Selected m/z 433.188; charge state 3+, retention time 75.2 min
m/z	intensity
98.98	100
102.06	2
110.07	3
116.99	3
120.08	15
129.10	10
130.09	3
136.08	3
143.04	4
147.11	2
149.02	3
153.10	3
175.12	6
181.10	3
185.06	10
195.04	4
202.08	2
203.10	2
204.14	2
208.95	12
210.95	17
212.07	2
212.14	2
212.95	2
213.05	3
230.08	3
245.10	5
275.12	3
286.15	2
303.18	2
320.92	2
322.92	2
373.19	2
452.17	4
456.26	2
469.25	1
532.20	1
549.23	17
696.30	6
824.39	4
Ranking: {"DNPM(+15.99)KFPC(+45.99)QR": 0.99}
Molecular formula: C53H84N16O16S3 | Calculated mass: 1296.5413 Da | Explained intensity: 26% | Backbone bonds with an ion: 7 of 9 | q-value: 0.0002 | Protein's organism: Bos taurus | Neutral mass: 1296.542 Da
Identified fragments:
98.98	100	unassigned
102.06	2	unassigned
110.07	3	unassigned
116.99	3	unassigned
120.08	15	imm(F)
129.10	10	unassigned
130.09	3	unassigned
136.08	3	unassigned
143.04	4	unassigned
147.11	2	unassigned
149.02	3	unassigned
153.10	3	unassigned
175.12	6	y1
181.10	3	unassigned
185.06	10	unassigned
195.04	4	unassigned
202.08	2	a2
203.10	2	unassigned
204.14	2	unassigned
208.95	12	unassigned
210.95	17	unassigned
212.07	2	b2-H2O
212.14	2	unassigned
212.95	2	unassigned
213.05	3	b2-NH3
230.08	3	b2
245.10	5	unassigned
275.12	3	y4²⁺
286.15	2	y2-NH3
303.18	2	y2
320.92	2	unassigned
322.92	2	unassigned
373.19	2	int. PM(+15.99)K
452.17	4	y3
456.26	2	unassigned
469.25	1	unassigned
532.20	1	y4-NH3
549.23	17	y4
696.30	6	y5
824.39	4	y6

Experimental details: The specimen is from Homo sapiens. The sample: strain: MV4-11; material: nuclear extract of leukemia cells; treatment: anti-BRD4 pull-down; extract: BRD4 immunopurification, on-bead digest. Proteolysis: trypsin. Peptides were fragmented with HCD and the spectra were recorded on Q Exactive.